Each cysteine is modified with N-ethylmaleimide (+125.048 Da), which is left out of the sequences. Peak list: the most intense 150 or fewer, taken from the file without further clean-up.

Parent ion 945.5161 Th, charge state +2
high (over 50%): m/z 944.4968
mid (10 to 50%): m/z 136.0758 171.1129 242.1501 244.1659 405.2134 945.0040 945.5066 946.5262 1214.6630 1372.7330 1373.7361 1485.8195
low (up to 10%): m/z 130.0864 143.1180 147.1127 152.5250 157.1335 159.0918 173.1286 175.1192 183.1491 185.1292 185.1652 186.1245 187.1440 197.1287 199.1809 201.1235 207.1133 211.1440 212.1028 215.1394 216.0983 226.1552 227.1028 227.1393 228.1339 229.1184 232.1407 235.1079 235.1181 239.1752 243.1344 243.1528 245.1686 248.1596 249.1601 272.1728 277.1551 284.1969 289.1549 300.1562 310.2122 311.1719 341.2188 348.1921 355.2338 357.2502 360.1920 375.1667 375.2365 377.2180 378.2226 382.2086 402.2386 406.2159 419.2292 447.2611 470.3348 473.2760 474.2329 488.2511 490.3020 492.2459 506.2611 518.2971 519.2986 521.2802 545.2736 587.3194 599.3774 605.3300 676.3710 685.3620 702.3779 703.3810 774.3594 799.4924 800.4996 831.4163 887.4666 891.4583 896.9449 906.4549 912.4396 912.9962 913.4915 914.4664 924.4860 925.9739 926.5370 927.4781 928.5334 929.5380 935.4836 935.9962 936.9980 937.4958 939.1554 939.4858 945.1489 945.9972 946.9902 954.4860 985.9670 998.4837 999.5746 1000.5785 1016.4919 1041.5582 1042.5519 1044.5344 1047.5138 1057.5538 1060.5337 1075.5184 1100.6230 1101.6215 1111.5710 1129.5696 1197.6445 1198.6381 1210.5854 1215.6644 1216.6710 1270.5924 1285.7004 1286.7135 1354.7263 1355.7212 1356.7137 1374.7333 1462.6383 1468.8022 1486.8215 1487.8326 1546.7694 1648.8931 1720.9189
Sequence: AVAYLSANTAESIELLPK
P(correct): 99%
Mods: none | Formula: C85H140N20O28 | Monoisotopic mass: 1889.0146 Da | Explained intensity: 47% | Backbone bonds with an ion: 15 of 17 | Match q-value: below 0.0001 | Precursor neutral mass: 1889.018 Da
Identified fragments:
| m/z | ion |
|---|---|
| 130.0864 | y1-17 |
| 136.0758 | immonium Y |
| 143.1180 | a2 |
| 147.1127 | y1 |
| 171.1129 | b2 |
| 173.1286 | internal LS-28 |
| 183.1491 | internal LP-28 |
| 201.1235 | internal LS |
| 207.1133 | internal AY-28 |
| 211.1440 | internal LP |
| 215.1394 | internal IE-28 |
| 216.0983 | internal NT |
| 226.1552 | y2-18 |
| 227.1393 | y2-17 |
| 235.1079 | internal AY |
| 242.1501 | b3 |
| 243.1344 | internal IE |
| 243.1528 | b3+i |
| 244.1659 | y2 |
| 245.1686 | y2+i |
| 249.1601 | internal YL-28 |
| 277.1551 | internal YL |
| 348.1921 | internal AYL |
| 357.2502 | y3 |
| 377.2180 | a4 |
| 378.2226 | a4+i |
| 405.2134 | b4 |
| 406.2159 | b4+i |
| 447.2611 | internal VAYL |
| 470.3348 | y4 |
| 490.3020 | a5 |
| 518.2971 | b5 |
| 519.2986 | b5+i |
| 587.3194 | b6-18 |
| 599.3774 | y5 |
| 605.3300 | b6 |
| 676.3710 | b7 |
| 799.4924 | y7 |
| 800.4996 | y7+i |
| 891.4583 | b9 |
| 928.5334 | y8 |
| 929.5380 | y8+i |
| 999.5746 | y9 |
| 1000.5785 | y9+i |
| 1100.6230 | y10 |
| 1101.6215 | y10+i |
| 1197.6445 | y11-17 |
| 1198.6381 | y11-17+i |
| 1214.6630 | y11 |
| 1215.6644 | y11+i |
| 1216.6710 | y11+2i |
| 1285.7004 | y12 |
| 1286.7135 | y12+i |
| 1354.7263 | y13-18 |
| 1372.7330 | y13 |
| 1373.7361 | y13+i |
| 1374.7333 | y13+2i |
| 1468.8022 | y14-17 |
| 1485.8195 | y14 |
| 1486.8215 | y14+i |
| 1487.8326 | y14+2i |
| 1648.8931 | y15 |

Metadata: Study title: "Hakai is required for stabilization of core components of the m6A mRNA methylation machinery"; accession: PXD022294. The sample was prepared from Drosophila melanogaster. Sample conditions: strain: S2R+; material: cells; genotype: control knockdown (lacZ dsRNA). The protein sample was treated with trypsin for digestion. Mass spectrometer: Q Exactive Plus. Fragmentation method: HCD.